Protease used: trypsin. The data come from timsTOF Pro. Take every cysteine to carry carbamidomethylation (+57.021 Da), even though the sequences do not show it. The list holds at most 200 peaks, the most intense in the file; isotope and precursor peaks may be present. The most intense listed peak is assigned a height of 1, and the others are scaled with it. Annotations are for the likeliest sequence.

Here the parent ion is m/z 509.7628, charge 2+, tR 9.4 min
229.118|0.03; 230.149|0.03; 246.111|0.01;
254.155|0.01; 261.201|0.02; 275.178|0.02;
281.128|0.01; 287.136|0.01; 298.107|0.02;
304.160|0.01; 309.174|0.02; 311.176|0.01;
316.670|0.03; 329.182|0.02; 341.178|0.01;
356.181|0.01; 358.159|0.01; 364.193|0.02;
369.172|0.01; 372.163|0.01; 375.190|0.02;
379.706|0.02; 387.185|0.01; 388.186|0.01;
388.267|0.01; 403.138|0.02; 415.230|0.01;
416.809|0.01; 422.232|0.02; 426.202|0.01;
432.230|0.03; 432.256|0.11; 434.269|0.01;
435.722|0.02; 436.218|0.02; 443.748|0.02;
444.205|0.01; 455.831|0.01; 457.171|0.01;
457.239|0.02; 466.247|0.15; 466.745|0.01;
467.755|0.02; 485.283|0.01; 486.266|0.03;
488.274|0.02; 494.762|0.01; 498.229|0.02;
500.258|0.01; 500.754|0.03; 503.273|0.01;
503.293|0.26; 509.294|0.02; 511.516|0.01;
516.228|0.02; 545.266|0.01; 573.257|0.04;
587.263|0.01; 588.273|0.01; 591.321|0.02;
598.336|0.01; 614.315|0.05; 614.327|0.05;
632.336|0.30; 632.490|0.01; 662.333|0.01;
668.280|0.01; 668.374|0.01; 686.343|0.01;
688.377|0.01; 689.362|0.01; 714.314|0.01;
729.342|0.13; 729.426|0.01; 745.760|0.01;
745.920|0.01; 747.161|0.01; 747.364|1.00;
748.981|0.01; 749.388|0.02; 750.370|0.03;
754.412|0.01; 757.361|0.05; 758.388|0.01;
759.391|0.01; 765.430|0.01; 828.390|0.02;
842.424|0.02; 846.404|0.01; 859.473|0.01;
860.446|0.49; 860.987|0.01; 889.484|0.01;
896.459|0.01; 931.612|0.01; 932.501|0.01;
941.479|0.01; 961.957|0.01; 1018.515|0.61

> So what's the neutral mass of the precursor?
(m/z − 1.00728) × 2 = 1017.511 Da.

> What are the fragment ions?
304.160 y(2) +ER, 432.256 y(3) +K, 503.293 y(4) +A, 632.336 y(5) +E, 316.670 y(5)++, 747.364 y(6) +D, 860.446 y(7) +I, 466.247 y(8)++ +A, 387.185 b(4), 516.228 b(5) +E, 587.263 b(6) +A, 287.136 y(2)-NH3, 415.230 y(3)-NH3, 485.283 y(4)-H2O, 486.266 y(4)-NH3, 614.327 y(5)-H2O, 457.239 y(8)-H2O++, 369.172 b(4)-H2O, 500.754 precursor-H2O++, 1018.515 precursor, 229.118 int(ID), 329.182 int(EAK), 358.159 int(IDE), 444.205 int(DEAK), 466.745 y(8)++ iso1

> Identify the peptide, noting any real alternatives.
SAIDEAKER (99%)

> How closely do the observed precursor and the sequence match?
Error in ppm: +1.9 (calculated m/z 509.7618).

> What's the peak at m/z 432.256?
That's y(3) at m/z 432.256, in other words the last 3 residues (KER), charge 1+.

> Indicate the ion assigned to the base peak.
m/z 747.364 is labelled y(6), which refers to the last 6 residues (DEAKER), charge 1+.